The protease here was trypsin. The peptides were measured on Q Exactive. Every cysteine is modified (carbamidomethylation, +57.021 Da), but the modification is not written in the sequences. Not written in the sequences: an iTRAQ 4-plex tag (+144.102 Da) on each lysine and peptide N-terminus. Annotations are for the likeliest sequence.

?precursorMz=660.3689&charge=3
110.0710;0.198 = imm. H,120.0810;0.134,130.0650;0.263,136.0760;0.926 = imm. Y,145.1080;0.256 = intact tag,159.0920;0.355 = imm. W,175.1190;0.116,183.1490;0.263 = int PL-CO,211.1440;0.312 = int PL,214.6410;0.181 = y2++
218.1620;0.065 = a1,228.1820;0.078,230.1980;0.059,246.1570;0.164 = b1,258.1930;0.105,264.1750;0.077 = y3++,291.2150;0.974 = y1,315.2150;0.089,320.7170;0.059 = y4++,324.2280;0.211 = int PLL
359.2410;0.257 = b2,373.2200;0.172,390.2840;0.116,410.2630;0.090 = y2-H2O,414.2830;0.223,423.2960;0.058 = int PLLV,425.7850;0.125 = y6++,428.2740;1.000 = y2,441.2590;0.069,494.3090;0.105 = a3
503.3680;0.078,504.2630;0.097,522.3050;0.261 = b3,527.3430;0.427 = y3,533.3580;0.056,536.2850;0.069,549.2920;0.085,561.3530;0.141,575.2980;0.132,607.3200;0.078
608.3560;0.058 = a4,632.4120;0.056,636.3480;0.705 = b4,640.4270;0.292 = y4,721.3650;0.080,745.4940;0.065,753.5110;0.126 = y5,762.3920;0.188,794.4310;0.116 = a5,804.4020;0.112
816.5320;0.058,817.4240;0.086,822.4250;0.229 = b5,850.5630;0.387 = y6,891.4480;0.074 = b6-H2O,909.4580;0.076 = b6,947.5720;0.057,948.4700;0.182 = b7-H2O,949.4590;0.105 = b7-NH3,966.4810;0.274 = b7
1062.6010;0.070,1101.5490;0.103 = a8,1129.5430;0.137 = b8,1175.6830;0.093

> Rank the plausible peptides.
TIYNWSGYPLLVHK
Confidence in the match: 0.99

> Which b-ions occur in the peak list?
b1, b2, b3, b4, b5, b6, b7 and b8.

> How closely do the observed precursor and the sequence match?
The error is -3.6 ppm relative to the theoretical m/z of 660.3713.

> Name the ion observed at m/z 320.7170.
For m/z 320.7170, the assignment is y4++: the last 4 residues (LVHK), charge 2+.